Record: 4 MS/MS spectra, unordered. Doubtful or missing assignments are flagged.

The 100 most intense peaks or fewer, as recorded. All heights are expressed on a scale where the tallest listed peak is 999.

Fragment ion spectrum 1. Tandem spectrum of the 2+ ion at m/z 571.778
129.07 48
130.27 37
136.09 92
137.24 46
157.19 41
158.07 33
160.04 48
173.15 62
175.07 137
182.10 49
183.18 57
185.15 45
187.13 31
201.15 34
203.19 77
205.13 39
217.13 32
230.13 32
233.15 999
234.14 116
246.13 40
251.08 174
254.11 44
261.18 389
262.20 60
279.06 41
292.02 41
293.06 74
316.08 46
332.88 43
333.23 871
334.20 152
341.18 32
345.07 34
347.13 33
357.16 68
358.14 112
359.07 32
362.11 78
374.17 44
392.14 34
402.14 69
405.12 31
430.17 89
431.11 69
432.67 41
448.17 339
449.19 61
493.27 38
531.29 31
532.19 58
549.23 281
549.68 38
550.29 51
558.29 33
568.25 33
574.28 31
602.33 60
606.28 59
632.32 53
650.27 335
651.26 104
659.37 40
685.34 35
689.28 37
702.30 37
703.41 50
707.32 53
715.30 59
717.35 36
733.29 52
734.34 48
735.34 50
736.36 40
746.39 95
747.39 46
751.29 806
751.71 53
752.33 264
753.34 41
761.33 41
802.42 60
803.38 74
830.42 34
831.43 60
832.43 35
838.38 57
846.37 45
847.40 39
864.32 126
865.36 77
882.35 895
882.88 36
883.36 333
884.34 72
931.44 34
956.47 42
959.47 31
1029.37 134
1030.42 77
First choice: LFMTTTN(+0.98)GTR (probable)
Chemical formula: C48H79N13O17S | Backbone bonds with an ion: 8 of 9 | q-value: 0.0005
Ion assignments: 175.07 -> y1, 233.15 -> a2, 261.18 -> b2, 316.08 -> y3-NH3, 333.23 -> y3, 374.17 -> b3-H2O, 392.14 -> b3, 430.17 -> y4-H2O, 448.17 -> y4, 449.19 -> y4 iso1, 493.27 -> b4, 531.29 -> y5-H2O, 532.19 -> y5-NH3, 549.23 -> y5, 632.32 -> y6-H2O, 650.27 -> y6, 651.26 -> y6 iso1, 733.29 -> y7-H2O, 751.29 -> y7, 864.32 -> y8-H2O, 882.35 -> y8, 1029.37 -> y9, 1030.42 -> y9 iso1

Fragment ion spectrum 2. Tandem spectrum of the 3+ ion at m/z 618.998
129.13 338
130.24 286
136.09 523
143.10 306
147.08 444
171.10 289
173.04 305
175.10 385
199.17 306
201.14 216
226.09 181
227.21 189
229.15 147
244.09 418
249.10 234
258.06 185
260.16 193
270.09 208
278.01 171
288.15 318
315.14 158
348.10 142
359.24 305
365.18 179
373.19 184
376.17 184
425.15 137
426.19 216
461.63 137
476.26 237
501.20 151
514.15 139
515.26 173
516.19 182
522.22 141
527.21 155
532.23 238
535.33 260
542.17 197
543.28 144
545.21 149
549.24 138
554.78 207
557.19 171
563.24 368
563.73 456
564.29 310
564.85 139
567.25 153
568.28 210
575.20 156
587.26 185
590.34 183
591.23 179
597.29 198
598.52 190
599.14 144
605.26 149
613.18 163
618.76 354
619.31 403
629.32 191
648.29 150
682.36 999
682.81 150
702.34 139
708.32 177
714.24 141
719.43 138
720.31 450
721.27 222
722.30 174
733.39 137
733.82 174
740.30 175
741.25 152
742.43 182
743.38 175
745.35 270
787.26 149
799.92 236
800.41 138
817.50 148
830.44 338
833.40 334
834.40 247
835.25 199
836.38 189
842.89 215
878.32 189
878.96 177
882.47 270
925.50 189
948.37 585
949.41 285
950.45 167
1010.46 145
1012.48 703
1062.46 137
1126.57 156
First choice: VASIEETN(+0.98)KHSVADLLK (likely)
Ion assignments: 129.13 -> y1-H2O, 143.10 -> a2, 147.08 -> y1, 171.10 -> b2, 258.06 -> b3, 260.16 -> y2, 373.19 -> y3, 563.73 -> y10++, 613.18 -> prec-H2O+++, 629.32 -> b6, 745.35 -> y7, 842.89 -> y15++, 882.47 -> y8, 1010.46 -> y9

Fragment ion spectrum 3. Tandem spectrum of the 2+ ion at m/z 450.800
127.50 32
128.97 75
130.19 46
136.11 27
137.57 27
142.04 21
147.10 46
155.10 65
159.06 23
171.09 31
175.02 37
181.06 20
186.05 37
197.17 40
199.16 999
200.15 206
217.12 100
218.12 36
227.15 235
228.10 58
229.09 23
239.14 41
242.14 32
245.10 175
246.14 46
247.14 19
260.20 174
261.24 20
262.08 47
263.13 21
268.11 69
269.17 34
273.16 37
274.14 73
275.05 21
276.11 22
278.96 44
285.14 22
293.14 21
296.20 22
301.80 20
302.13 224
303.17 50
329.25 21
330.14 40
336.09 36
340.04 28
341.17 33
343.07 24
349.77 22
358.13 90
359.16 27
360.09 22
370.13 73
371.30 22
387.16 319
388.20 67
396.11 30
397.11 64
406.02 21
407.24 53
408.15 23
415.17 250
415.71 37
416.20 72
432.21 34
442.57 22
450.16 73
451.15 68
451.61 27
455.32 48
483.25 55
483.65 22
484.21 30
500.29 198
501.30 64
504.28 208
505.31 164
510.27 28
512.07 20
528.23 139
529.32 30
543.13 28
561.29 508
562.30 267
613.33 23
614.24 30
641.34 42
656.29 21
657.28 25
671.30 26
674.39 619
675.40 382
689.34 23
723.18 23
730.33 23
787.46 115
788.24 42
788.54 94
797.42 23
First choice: LLLGPFLK (confident)
Chemical formula: C46H77N9O9 | Backbone bonds with an ion: 7 of 7 | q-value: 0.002
Ion assignments: 147.10 -> y1, 199.16 -> a2, 227.15 -> b2, 242.14 -> y2-H2O, 260.20 -> y2, 407.24 -> y3, 504.28 -> y4, 561.29 -> y5, 641.34 -> b6, 674.39 -> y6, 787.46 -> y7

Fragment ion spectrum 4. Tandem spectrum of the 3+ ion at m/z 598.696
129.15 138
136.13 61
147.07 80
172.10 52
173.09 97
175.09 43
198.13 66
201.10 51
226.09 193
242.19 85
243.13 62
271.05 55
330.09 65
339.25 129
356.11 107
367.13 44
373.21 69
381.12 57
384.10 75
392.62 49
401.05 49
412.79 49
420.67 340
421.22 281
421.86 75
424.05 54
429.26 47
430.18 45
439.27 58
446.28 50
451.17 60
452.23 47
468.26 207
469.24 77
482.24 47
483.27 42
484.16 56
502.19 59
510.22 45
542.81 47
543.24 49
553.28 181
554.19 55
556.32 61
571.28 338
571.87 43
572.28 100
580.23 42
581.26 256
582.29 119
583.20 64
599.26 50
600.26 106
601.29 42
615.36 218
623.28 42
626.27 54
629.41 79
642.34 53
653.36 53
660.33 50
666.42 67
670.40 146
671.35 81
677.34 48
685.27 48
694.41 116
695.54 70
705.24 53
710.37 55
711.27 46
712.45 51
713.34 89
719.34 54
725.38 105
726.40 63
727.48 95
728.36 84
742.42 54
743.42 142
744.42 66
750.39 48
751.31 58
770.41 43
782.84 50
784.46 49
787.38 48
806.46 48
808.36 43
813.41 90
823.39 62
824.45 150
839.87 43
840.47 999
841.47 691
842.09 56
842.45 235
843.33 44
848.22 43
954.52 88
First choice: KISEIVNGLPQLELLK (confident)
Chemical formula: C82H144N20O24 | Backbone bonds with an ion: 11 of 15 | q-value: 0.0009
Ion assignments: 129.15 -> y1-H2O, 147.07 -> y1, 242.19 -> b2, 373.21 -> y3, 421.22 -> b8++, 468.26 -> y8-H2O++, 502.19 -> y4, 553.28 -> b5-H2O, 554.19 -> b5-H2O iso1, 571.28 -> b5, 581.26 -> b11-H2O++, 615.36 -> y5, 653.36 -> b6-NH3, 670.40 -> b6, 671.35 -> b6 iso1, 725.38 -> y6-H2O, 743.42 -> y6, 744.42 -> y6 iso1, 784.46 -> b7, 840.47 -> y7, 954.52 -> b9

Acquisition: This sample is of Trichodesmium erythraeum IMS101 origin. Conditions of this sample: strain: IMS101. The proteins underwent trypsin digestion. Instrument for these spectra: Orbitrap Fusion. MS2 resolution: low (0.5 m/z tolerance).